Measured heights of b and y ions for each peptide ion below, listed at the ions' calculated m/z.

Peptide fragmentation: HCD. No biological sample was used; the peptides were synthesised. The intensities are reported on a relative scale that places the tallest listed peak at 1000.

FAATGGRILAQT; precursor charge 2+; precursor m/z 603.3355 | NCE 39
120.066 [124] (y1)
219.113 [1000] (b2)
248.124 [52] (y2)
290.150 [126] (b3)
319.161 [11] (y3)
391.198 [16] (b4)
432.245 [13] (y4)
494.283 [9] (y10++)
661.342 [127] (b7)
701.430 [12] (y6)
758.452 [86] (y7)
774.426 [45] (b8)
815.473 [356] (y8)
887.510 [88] (b9)
916.521 [322] (y9)
958.547 [85] (b10)
987.558 [385] (y10)
1058.595 [135] (y11)
1086.605 [17] (b11)

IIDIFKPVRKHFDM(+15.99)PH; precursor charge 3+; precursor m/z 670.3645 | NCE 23
156.077 [956] (y1)
227.175 [348] (b2)
253.130 [1000] (y2)
342.202 [344] (b3)
400.163 [115] (y6++)
400.165 [115] (y3)
455.286 [263] (b4)
640.322 [330] (y10++)
704.369 [145] (y11++)
777.904 [288] (y12++)
834.446 [178] (y13++)
891.959 [534] (y14++)

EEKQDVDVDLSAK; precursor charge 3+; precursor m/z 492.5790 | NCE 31
147.113 [154] (y1)
209.637 [7] (y4++)
218.150 [185] (y2)
259.092 [19] (b2)
267.150 [9] (y5++)
305.182 [422] (y3)
315.640 [54] (b5++)
316.684 [42] (y6++)
365.174 [5] (b6++)
374.198 [8] (y7++)
387.187 [39] (b3)
418.266 [461] (y4)
422.688 [17] (b7++)
423.732 [4] (y8++)
533.293 [1000] (y5)
545.275 [5] (y10++)
586.278 [75] (b10++)
609.322 [65] (y11++)
630.273 [245] (b5)
632.361 [508] (y6)
673.844 [9] (y12++)
747.388 [924] (y7)
844.368 [108] (b7)
846.457 [23] (y8)
961.484 [18] (y9)
1058.464 [8] (b9)
1089.542 [10] (y10)

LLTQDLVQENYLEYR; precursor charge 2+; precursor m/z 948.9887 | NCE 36
175.119 [266] (y1)
227.175 [396] (b2)
328.223 [115] (b3)
338.182 [663] (y2)
467.225 [152] (y3)
571.309 [105] (b5)
580.309 [136] (y4)
743.372 [185] (y5)
857.415 [410] (y6)
986.458 [433] (y7)
1114.516 [1000] (y8)
1213.585 [878] (y9)
1326.669 [463] (y10)
1441.696 [507] (y11)
1569.754 [123] (y12)
1670.802 [147] (y13)

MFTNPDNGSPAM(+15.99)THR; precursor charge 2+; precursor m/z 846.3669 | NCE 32
175.119 [318] (y1)
279.116 [788] (b2)
312.178 [209] (y2)
380.164 [370] (b3)
413.226 [181] (y3)
591.260 [302] (b5)
599.767 [794] (y11++)
728.351 [837] (y6)
815.383 [278] (y7)
872.404 [417] (y8)
986.447 [377] (y9)
1101.474 [307] (y10)
1198.527 [1000] (y11)

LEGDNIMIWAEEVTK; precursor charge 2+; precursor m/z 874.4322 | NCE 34
147.113 [74] (y1)
243.134 [450] (b2)
248.160 [226] (y2)
300.155 [77] (b3)
347.229 [170] (y3)
415.182 [159] (b4)
476.271 [257] (y4)
529.225 [249] (b5)
605.314 [287] (y5)
642.309 [158] (b6)
676.351 [514] (y6)
773.350 [90] (b7)
862.430 [1000] (y7)
975.515 [635] (y8)
1072.513 [12] (b9)
1106.555 [979] (y9)
1143.550 [10] (b10)
1219.639 [171] (y10)
1333.682 [99] (y11)
1448.709 [32] (y12)
1505.730 [161] (y13)

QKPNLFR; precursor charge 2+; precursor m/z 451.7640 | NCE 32
175.119 [109] (y1)
322.187 [51] (y2)
323.687 [107] (y5++)
387.735 [33] (y6++)
435.271 [68] (y3)
549.314 [91] (y4)
646.367 [1000] (y5)
774.462 [5] (y6)

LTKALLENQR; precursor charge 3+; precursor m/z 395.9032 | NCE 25
175.119 [99] (y1)
209.114 [18] (y3++)
215.139 [107] (b2)
264.181 [23] (b5++)
273.635 [13] (y4++)
303.178 [140] (y2)
320.723 [32] (b6++)
330.177 [44] (y5++)
343.234 [27] (b3)
385.245 [15] (b7++)
414.271 [163] (b4)
417.220 [804] (y3)
422.238 [5] (y7++)
442.266 [23] (b8++)
486.285 [343] (y8++)
527.355 [401] (b5)
536.809 [769] (y9++)
546.263 [1000] (y4)
640.439 [125] (b6)
659.347 [284] (y5)
769.482 [17] (b7)
772.431 [195] (y6)
843.468 [472] (y7)

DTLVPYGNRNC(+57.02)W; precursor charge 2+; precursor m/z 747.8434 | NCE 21
205.097 [8] (y1)
217.082 [29] (b2)
330.166 [523] (b3)
365.128 [9] (y2)
429.234 [506] (b4)
479.171 [5] (y3)
526.287 [9] (b5)
533.730 [562] (y8++)
583.264 [102] (y9++)
635.272 [6] (y4)
639.806 [15] (y10++)
645.798 [16] (b11++)
689.350 [6] (b6)
690.330 [3] (y11++)
746.372 [2] (b7)
749.315 [8] (y5)
806.336 [31] (y6)
860.415 [2] (b8)
969.400 [16] (y7)
1016.516 [6] (b9)
1066.452 [1000] (y8)
1130.559 [6] (b10)
1165.521 [28] (y9)
1278.605 [2] (y10)
1290.590 [4] (b11)

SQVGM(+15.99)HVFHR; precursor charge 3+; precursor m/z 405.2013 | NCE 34
175.119 [822] (y1)
216.098 [561] (b2)
312.178 [330] (y2)
348.190 [637] (y5++)
421.708 [114] (y6++)
450.219 [418] (y7++)
459.246 [1000] (y3)
499.753 [188] (y8++)
558.315 [693] (y4)
695.374 [369] (y5)

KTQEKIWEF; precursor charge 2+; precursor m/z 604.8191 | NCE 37
166.086 [1000] (y1)
230.150 [154] (b2)
295.129 [97] (y2)
358.208 [120] (b3)
457.758 [121] (b7++)
481.208 [117] (y3)
487.251 [569] (b4)
522.280 [189] (b8++)
594.292 [15] (y4)
615.346 [545] (b5)
722.387 [118] (y5)
728.430 [313] (b6)
851.430 [76] (y6)
914.509 [112] (b7)
979.488 [38] (y7)
1043.552 [34] (b8)
1080.536 [58] (y8)